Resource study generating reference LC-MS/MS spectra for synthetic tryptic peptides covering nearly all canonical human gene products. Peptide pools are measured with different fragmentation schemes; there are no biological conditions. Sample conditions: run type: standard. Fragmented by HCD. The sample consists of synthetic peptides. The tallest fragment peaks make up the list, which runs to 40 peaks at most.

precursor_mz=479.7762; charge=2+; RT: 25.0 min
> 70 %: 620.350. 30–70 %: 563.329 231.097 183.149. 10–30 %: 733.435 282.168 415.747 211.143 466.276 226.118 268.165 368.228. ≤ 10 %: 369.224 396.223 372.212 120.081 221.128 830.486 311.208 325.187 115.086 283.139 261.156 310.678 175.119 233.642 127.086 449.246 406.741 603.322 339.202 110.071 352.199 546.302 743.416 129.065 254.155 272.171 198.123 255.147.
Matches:
#1 GAPLGPPPPR [high, 99%]
Elemental formula: C44H71N13O11; Precursor mass error: -1.8 ppm; Explained intensity: 81%
Fragment annotation:
| m/z | ion |
|---|---|
| 620.350 | y6 |
| 563.329 | y5 |
| 183.149 | int. PL-CO |
| 733.435 | y7 |
| 282.168 | y5++ |
| 415.747 | y8++ |
| 211.143 | int. PL |
| 466.276 | y4 |
| 226.118 | b3 |
| 268.165 | int. PLG |
| 368.228 | a5 |
| 369.224 | y3 |
| 396.223 | b5 |
| 830.486 | y8 |
| 311.208 | a4 |
| 310.678 | y6++ |
| 175.119 | y1 |
| 449.246 | y4-NH3 |
| 603.322 | y6-NH3 |
| 339.202 | b4 |
| 352.199 | y3-NH3 |
| 546.302 | y5-NH3 |
| 129.065 | b2 |
| 272.171 | y2 |
| 198.123 | a3 |
| 255.147 | y2-NH3 |